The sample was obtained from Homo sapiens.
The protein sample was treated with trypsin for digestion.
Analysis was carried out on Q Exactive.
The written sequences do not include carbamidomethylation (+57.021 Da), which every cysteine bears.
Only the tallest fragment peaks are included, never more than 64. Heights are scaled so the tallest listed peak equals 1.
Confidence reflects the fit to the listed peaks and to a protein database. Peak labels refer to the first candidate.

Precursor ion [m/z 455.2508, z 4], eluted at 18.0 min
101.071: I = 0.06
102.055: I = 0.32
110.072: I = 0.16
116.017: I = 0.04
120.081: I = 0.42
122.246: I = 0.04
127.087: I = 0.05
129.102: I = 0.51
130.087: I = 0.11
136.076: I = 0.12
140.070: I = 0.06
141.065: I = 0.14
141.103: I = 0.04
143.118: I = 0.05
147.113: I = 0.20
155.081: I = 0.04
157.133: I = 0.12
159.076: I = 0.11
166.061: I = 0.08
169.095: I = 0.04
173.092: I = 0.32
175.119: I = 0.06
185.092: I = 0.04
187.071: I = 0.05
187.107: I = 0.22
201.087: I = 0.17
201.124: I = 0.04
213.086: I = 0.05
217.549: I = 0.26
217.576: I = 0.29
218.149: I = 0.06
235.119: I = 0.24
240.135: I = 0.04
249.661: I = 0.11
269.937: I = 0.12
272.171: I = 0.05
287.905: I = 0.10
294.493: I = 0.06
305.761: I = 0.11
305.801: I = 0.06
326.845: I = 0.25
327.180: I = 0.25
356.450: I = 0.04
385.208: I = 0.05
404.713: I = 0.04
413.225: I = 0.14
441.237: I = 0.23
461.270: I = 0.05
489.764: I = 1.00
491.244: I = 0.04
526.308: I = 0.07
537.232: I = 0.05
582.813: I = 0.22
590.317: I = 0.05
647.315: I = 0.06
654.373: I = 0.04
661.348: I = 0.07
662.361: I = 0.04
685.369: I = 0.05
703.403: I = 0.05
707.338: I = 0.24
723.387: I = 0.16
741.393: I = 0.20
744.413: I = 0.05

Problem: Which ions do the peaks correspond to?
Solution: y1 +R (175.119) | y2 +P (272.171) | y7 (744.413) | y8^2 +H (441.237) | y8^3 (294.493) | y9^2 +P (489.764) | y9^3 (326.845) | y11^2 +SV (582.813) | b4 (413.225) | b5 +L (526.308) | b6 +Q (654.373) | b7 +S (741.393) | b7-H2O (723.387) | imm. Q (101.071) | imm. H (110.072) | y9^3+i (327.180)

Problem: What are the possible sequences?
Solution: ARANLQSVPHASASRPR
Probability correct: 0.99